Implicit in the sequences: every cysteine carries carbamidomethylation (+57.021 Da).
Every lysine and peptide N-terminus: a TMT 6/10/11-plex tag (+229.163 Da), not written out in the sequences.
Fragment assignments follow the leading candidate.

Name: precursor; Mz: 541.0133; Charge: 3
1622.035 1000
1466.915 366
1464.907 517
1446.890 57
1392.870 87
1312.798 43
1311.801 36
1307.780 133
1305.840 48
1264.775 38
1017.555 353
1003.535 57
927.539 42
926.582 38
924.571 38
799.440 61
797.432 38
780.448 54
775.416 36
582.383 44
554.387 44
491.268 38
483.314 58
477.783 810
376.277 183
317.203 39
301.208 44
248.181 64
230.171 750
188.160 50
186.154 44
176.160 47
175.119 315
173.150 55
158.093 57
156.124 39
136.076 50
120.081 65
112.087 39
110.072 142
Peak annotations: {"intact tag": 230.171, "y1": 376.277, "b1": 317.203, "b3": 491.268, "b6": 775.416}
Best candidate: SSSLGNLKK (probable)
Mods: only the fixed ones
Monoisotopic mass: 1620.0179 Da
Matched intensity: 17%
Backbone bonds with an ion: 4 of 8
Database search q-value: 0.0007
Source protein: Liprin-beta-1 (PPFIBP1, Q86W92)
Precursor neutral mass: 1620.018 Da
Residues the ladder does not order: L4-N6, L7-K8

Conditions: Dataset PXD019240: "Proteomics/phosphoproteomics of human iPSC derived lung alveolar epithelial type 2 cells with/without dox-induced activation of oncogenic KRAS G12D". Origin (species): Homo sapiens. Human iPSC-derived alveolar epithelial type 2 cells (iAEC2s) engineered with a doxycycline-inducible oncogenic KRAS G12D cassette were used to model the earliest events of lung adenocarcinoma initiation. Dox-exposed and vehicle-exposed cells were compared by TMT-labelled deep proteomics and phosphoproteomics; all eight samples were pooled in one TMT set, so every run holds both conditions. Conditions of this sample: strain: iPSC line with NKX2-1 GFP and SFTPC tdTomato reporters; material: iPSC-derived alveolar epithelial type 2 cells; genotype: doxycycline-inducible KRAS G12D in AAVS1; extract: whole proteome; tmt mix: doxycycline vs vehicle. The peptides result from digestion with trypsin. Note that the instrument was Q Exactive HF-X. Fragments with a clear isotope pattern were recalculated as singly charged ions.